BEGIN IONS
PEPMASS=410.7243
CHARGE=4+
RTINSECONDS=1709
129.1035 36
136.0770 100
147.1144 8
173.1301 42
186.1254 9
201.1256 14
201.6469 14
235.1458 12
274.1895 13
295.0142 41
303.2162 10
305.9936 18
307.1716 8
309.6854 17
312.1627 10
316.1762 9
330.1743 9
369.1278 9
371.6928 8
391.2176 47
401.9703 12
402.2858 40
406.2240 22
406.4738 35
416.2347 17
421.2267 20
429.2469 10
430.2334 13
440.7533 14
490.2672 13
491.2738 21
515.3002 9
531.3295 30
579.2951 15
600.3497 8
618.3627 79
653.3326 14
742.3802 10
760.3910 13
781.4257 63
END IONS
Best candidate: GKKDTETVYSEVRK
Match confidence: 99%
PTMs: none
Molecular formula: C70H118N20O25
Explained intensity: 78%
Source protein: Platelet endothelial cell adhesion molecule (PECAM1, P16284)
Protein positions: 705-718
Organism: Homo sapiens
Measured neutral mass: 1638.868 Da
Interpreted peaks: 129.1035: y1-H2O | 136.0770: imm(Y) | 147.1144: y1 | 173.1301: int. TV-CO | 186.1254: b2 | 201.1256: int. TV | 201.6469: y3++ | 303.2162: y2 | 309.6854: y5++ | 330.1743: b6++ | 371.6928: b7-H2O++ | 391.2176: y6++ | 402.2858: y3 | 406.2240: precursor-H2O++++ | 406.4738: precursor-H2O++++ isotope | 421.2267: b8-H2O++ | 429.2469: b4 | 430.2334: b8++ | 440.7533: y7++ | 491.2738: y8++ | 531.3295: y4 | 600.3497: y5-H2O | 618.3627: y5 | 742.3802: b7-H2O | 760.3910: b7 | 781.4257: y6

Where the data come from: Species of origin: Homo sapiens. How were the ions fragmented? By HCD.